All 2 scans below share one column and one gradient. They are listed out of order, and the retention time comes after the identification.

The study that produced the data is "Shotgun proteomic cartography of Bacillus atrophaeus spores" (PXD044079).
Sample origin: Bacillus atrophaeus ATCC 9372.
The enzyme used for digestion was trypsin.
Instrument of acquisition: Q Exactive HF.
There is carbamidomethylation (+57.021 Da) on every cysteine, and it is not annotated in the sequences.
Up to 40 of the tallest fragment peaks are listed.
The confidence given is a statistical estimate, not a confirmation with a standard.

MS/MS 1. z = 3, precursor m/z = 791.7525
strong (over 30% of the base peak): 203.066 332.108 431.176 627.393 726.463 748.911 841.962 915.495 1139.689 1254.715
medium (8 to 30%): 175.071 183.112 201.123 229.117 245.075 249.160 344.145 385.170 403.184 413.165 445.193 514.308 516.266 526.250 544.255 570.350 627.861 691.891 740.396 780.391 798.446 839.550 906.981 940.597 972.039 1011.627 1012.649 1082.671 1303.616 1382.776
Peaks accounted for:
  514.308 y4
  627.393 y5
  726.463 y6
  839.550 y7
  940.597 y8
  1011.627 y9
  1082.671 y10
  1139.689 y11
  570.350 y11²⁺
  1254.715 y12
  627.861 y12²⁺
  1382.776 y13
  691.891 y13²⁺
  748.911 y14²⁺
  798.446 y15²⁺
  841.962 y16²⁺
  915.495 y17²⁺
  972.039 y18²⁺
  203.066 b2
  332.108 b3
  431.176 b4
  740.396 y14-NH3²⁺
  906.981 y17-NH3²⁺
  413.165 b4-H2O
  526.250 b5-H2O
  175.071 a2
  403.184 a4
  201.123 int EV-CO
  229.117 int EV
  245.075 int DE
  344.145 int DEV
Possible sequences:
  SDEVLFSVNQN(+0.98)GAATIVLNRPK	99%
Eluted at 104.3 min

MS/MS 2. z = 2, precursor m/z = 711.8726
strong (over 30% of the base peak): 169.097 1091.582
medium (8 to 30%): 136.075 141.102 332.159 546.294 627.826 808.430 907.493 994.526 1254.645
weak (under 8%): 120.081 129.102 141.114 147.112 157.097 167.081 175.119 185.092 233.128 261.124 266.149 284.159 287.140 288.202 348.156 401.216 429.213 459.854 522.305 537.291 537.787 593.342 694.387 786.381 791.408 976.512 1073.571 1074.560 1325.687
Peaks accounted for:
  175.119 y1
  288.202 y2
  522.305 y4
  593.342 y5
  694.387 y6
  808.430 y7
  907.493 y8
  994.526 y9
  1091.582 y10
  546.294 y10²⁺
  1254.645 y11
  627.826 y11²⁺
  1325.687 y12
  169.097 b2
  332.159 b3
  429.213 b4
  791.408 y7-NH3
  976.512 y9-H2O
  1073.571 y10-H2O
  1074.560 y10-NH3
  537.291 y10-H2O²⁺
  537.787 y10-NH3²⁺
  141.102 a2
  401.216 a4
  157.097 int PS-CO
  167.081 int PS-H2O
  185.092 int PS
  233.128 int YP-CO
  261.124 int YP
  266.149 int PSV-H2O
  284.159 int PSV
  348.156 int YPS
  120.081 imm(F)
  136.075 imm(Y)
Possible sequences:
  PAYPSVNTASFIR	99%
Eluted at 88.0 min